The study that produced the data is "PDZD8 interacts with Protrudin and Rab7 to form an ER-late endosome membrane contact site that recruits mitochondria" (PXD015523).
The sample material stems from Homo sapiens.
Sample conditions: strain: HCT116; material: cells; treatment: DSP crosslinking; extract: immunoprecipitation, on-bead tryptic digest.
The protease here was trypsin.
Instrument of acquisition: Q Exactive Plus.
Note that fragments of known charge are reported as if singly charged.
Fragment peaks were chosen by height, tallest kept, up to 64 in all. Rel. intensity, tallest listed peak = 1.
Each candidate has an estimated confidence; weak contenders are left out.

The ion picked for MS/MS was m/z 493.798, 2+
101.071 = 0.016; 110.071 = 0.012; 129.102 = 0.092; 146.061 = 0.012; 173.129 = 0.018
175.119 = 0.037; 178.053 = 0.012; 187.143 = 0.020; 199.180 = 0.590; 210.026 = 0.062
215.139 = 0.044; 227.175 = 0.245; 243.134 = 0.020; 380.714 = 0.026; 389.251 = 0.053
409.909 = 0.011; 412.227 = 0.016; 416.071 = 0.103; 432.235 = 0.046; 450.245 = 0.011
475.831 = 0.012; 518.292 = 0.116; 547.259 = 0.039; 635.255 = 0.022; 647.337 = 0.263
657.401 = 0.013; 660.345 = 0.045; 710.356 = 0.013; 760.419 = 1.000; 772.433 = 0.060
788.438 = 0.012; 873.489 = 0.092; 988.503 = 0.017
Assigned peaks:
  175.119 y1
  187.143 int IT-CO
  199.180 a2
  215.139 int IT
  227.175 b2
  243.134 int LE
  380.714 y6++
  389.251 y3
  518.292 y4
  647.337 y5
  760.419 y6
Putative peptide: LILEEITR (almost certain, 98%)
Mods: none; Chemical formula: C44H79N11O14; Monoisotopic mass: 985.5808 Da; Matched intensity: 77%; Bond coverage: 5 of 7; Observed mass: 985.581 Da